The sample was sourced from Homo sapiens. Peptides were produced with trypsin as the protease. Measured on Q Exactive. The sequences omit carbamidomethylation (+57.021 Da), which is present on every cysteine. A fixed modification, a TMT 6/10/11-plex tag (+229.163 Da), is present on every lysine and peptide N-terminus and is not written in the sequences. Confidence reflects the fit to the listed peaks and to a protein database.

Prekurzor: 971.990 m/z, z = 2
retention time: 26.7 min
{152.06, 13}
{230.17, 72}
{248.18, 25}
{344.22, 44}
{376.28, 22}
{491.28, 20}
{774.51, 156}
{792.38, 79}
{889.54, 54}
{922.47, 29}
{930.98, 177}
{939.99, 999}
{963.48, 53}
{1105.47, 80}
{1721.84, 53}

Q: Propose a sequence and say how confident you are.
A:
1. NFGEDM(+15.99)DDERLK (prob. 0.99)

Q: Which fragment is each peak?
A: 376.28 (y1) | 774.51 (y4) | 889.54 (y5) | 344.22 (b1) | 491.28 (b2) | 792.38 (b5) | 1105.47 (b8-CH4SO) | 939.99 (precursor-CH4SO²⁺) | 963.48 (precursor-NH3²⁺) | 230.17 (cleaved tag)

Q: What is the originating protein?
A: Polyadenylate-binding protein 1 (PABPC1, P11940), residues 197 to 208; number of other genes with the same peptide: 1.